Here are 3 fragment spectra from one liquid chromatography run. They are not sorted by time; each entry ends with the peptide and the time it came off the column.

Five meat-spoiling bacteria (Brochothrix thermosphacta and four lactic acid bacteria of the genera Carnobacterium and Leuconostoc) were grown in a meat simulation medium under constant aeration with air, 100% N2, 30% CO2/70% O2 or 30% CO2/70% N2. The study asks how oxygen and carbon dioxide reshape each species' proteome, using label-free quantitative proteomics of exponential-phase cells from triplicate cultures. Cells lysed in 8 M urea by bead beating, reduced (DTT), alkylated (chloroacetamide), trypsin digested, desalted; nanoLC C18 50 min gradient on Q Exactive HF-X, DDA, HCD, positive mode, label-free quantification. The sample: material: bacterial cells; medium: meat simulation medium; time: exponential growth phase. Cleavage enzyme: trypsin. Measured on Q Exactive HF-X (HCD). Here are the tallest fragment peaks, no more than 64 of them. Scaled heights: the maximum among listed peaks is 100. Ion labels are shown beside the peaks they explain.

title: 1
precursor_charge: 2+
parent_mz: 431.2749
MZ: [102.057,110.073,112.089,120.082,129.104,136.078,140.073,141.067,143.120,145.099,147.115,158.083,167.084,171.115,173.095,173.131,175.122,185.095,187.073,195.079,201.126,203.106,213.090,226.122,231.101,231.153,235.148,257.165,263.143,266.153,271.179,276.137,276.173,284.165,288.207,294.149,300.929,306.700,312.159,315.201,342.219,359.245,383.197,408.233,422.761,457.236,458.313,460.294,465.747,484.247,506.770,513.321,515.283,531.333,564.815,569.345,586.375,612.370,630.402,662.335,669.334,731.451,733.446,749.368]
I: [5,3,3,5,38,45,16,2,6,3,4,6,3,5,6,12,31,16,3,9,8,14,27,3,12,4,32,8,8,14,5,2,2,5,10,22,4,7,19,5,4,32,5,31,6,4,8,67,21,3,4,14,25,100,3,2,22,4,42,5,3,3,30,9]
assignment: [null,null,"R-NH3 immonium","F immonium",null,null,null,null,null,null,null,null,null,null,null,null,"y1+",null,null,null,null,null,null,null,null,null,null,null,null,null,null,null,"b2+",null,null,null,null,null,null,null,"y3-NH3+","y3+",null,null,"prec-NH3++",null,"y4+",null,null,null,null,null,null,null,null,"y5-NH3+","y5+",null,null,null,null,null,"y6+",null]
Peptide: KFQVIAR
Conf.: strong, 90%
Other candidates: KFQVAIR, very weak, 5%
The peaks leave doubt about the order of one residue pair.
Probably mixed in: ETVATAIR, 2+, precursor 430.75. Ions: b2+ 231.101, y2+ 288.207, y4+ 460.294, y5+ 531.333, y6+ 630.402, y7+ 731.451
Eluted at 32.0 min

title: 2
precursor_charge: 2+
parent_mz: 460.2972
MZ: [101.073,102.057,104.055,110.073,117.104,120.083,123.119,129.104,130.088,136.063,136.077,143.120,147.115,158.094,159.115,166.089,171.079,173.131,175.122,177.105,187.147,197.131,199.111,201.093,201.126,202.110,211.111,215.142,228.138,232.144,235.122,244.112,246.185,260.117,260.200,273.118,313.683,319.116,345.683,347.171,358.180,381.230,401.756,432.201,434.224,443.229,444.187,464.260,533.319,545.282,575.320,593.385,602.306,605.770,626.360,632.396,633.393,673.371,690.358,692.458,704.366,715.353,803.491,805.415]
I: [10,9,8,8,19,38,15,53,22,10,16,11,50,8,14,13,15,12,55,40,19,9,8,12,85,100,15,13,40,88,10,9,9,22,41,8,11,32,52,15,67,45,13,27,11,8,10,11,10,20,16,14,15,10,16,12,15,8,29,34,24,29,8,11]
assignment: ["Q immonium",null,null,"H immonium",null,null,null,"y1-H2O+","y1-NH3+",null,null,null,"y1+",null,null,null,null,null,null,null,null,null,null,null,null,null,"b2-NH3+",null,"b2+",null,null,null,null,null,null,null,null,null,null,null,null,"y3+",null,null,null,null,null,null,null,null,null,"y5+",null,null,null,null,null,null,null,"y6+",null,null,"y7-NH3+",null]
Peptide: VQVVLPHK
Conf.: strong, 95%
Other candidates: none
Eluted at 34.5 min

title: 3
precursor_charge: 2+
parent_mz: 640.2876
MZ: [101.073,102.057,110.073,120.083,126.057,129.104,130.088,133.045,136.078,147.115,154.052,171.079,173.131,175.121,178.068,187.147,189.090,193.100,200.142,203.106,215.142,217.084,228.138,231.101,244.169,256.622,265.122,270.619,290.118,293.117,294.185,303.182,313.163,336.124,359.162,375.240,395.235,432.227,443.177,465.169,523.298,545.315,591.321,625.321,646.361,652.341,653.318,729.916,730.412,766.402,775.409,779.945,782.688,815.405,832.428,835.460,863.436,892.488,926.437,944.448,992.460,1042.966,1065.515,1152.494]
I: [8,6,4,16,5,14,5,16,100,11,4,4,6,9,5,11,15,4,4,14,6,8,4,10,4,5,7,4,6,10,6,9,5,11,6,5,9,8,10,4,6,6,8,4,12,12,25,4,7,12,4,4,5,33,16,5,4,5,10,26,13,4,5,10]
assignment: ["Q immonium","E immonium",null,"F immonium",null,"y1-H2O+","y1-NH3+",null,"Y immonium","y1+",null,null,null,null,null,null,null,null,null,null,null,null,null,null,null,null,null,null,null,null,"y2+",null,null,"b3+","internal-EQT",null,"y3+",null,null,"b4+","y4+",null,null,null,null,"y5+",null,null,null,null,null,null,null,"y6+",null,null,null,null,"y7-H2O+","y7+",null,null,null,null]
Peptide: DGYEYEQTFK
Conf.: very strong, 99%
Other candidates: none
Probably mixed in: HGM(+15.99)TPIIC(+57.02)C(+57.02)GETLEQR, 3+, precursor 639.97. Ions: y1+ 175.121, y2+ 303.182, y3+ 432.227, b4+ 443.177, y4+ 545.315, y5+ 646.361, b6+ 653.318, b7+ 766.402, y6+ 775.409, y7+ 832.428, y8+ 992.460, y9+ 1152.494
Eluted at 40.3 min